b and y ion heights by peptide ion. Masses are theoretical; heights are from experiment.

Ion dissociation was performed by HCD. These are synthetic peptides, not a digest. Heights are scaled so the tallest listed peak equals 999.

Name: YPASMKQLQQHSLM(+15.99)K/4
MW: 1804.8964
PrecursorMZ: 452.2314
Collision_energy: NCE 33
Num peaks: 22
147.113 999 y1
261.123 310 b2
294.148 420 y2
316.165 90 y5^2+
334.180 120 y8^3+
419.564 80 y10^3+
463.244 130 y11^3+
492.255 330 y12^3+
494.264 709 y4
500.766 290 y8^2+
515.934 430 y13^3+
548.285 789 y14^3+
564.795 180 y9^2+
628.843 779 y10^2+
631.323 430 y5
694.363 240 y11^2+
700.343 80 b12^2+
737.879 559 y12^2+
759.382 200 y6
773.397 470 y13^2+
887.440 140 y7
1000.524 120 y8

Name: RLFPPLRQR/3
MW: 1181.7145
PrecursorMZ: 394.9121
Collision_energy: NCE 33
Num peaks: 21
175.119 230 y1
230.143 10 y3^2+
257.660 60 b4^2+
270.192 150 b2
303.178 80 y2
306.187 10 b5^2+
335.211 30 y5^2+
362.729 20 b6^2+
383.738 310 y6^2+
417.261 999 b3
440.779 100 b7^2+
457.272 260 y7^2+
459.279 20 y3
504.809 50 b8^2+
513.814 400 y8^2+
514.314 260 b4
572.363 20 y4
611.366 30 b5
669.415 80 y5
724.450 40 b6
766.468 70 y6

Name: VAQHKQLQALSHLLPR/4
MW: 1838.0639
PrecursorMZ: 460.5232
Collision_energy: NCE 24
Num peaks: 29
171.113 187 b2
175.119 31 y1
272.172 125 y2
299.171 31 b3
318.203 62 y5^2+
361.719 62 y6^2+
385.256 219 y3
403.238 94 b7^2+
418.261 94 y7^2+
447.918 219 b12^3+
453.780 187 y8^2+
467.267 31 b8^2+
468.621 187 y12^3+
485.612 94 b13^3+
498.340 219 y4
502.785 31 b9^2+
514.307 562 y13^3+
517.809 94 y9^2+
523.307 62 b14^3+
556.993 406 y14^3+
559.327 31 b10^2+
564.325 31 b5
574.351 62 y10^2+
580.672 999 y15^3+
602.844 62 b11^2+
638.380 62 y11^2+
671.373 187 b12^2+
702.428 62 y12^2+
722.431 31 y6

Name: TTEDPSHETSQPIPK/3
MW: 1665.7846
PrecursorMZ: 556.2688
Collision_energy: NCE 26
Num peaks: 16
203.103 250 b2
244.166 230 y2
447.172 40 b4
454.302 40 y4
518.775 40 y9^2+
562.291 10 y10^2+
607.252 10 b11^2+
610.817 420 y11^2+
655.778 20 b12^2+
668.331 250 y12^2+
669.393 20 y6
732.852 999 y13^2+
770.441 50 y7
783.376 270 y14^2+
899.483 40 y8
1213.497 20 b11

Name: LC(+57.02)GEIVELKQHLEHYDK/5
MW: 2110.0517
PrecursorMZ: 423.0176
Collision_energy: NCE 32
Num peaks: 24
147.113 619 y1
262.140 410 y2
274.122 609 b2
281.635 50 y4^2+
331.143 280 b3
399.872 30 y9^3+
402.698 50 y6^2+
425.203 470 y3
437.567 150 y10^3+
460.186 999 b4
471.227 200 y7^2+
513.604 210 y12^3+
535.257 40 y8^2+
551.298 40 y13^3+
562.262 390 y4
573.270 240 b5
599.304 370 y9^2+
655.846 390 y10^2+
691.305 340 y5
720.367 260 y11^2+
769.902 160 y12^2+
804.389 280 y6
941.448 290 y7
1069.506 80 y8

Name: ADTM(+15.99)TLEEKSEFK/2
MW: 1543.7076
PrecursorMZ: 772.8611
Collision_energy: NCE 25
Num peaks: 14
147.113 154 y1
288.119 77 b3
294.181 538 y2
510.256 154 y4
536.202 77 b5
629.305 154 y10^2+
638.351 154 y5
679.829 999 y11^2+
737.343 154 y12^2+
767.393 230 y6
896.436 384 y7
1009.520 230 y8
1110.568 307 y9
1251.541 230 b11

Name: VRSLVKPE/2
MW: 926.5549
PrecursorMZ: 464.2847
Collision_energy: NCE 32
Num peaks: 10
148.060 10 y1
245.113 999 y2
256.177 20 b2
343.209 20 b3
373.208 50 y3
390.758 130 b7^2+
456.293 70 b4
555.361 200 b5
672.393 10 y6
683.456 829 b6

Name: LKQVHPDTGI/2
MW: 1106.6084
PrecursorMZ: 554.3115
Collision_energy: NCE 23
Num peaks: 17
132.102 30 y1
189.123 40 y2
242.186 190 b2
290.171 100 y3
370.245 70 b3
409.730 30 b7^2+
460.253 100 b8^2+
469.313 150 b4
488.764 230 b9^2+
497.769 250 y9^2+
502.251 999 y5
606.372 879 b5
639.310 270 y6
738.378 110 y7
818.452 120 b7
866.437 420 y8
976.521 70 b9

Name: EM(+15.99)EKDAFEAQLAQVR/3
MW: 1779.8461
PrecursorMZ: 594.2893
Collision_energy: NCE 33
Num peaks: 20
175.119 130 y1
274.187 90 y2
277.085 40 b2
293.687 20 y5^2+
357.716 10 y6^2+
402.246 210 y3
434.181 10 b7^2+
473.283 999 y4
498.703 60 b8^2+
534.223 60 b4
586.367 919 y5
598.250 20 b10^2+
649.250 30 b5
714.426 450 y6
720.287 90 b6
785.463 300 y7
867.355 60 b7
996.398 50 b8
1067.435 50 b9
1195.494 20 b10

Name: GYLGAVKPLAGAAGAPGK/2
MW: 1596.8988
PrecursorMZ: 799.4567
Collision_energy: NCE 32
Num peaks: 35
147.113 90 y1
204.134 110 y2
221.092 120 b2
301.187 999 y3
334.176 60 b3
372.224 60 y4
391.198 70 b4
429.246 80 y5
455.261 20 y11^2+
462.235 240 b5
500.283 60 y6
519.309 60 y12^2+
549.819 20 b12^2+
561.303 120 b6
568.843 10 y13^2+
571.320 20 y7
585.338 10 b13^2+
604.362 20 y14^2+
628.341 60 y8
632.872 80 y15^2+
689.398 90 b7
699.378 60 y9
812.462 30 y10
899.535 20 b9
909.515 559 y11
970.572 30 b10
1027.594 10 b11
1037.610 230 y12
1098.631 40 b12
1136.679 80 y13
1169.668 20 b13
1207.716 20 y14
1226.689 40 b14
1264.737 90 y15
1297.726 210 b15

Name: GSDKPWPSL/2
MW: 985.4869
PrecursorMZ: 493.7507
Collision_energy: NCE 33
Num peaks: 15
132.102 370 y1
145.061 180 b2
219.134 230 y2
316.187 679 y3
336.161 40 b6^2+
384.687 100 b7^2+
388.183 90 b4
428.203 30 b8^2+
485.235 90 b5
502.266 30 y4
599.319 70 y5
671.315 999 b6
727.414 60 y6
842.441 150 y7
855.400 100 b8

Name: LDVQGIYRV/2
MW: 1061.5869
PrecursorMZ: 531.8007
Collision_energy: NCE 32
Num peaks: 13
118.086 160 y1
229.118 390 b2
274.187 70 y2
328.187 110 b3
368.211 40 y6^2+
417.745 30 y7^2+
437.251 160 y3
456.245 20 b4
550.335 90 y4
607.356 999 y5
735.415 629 y6
834.483 350 y7
949.510 250 y8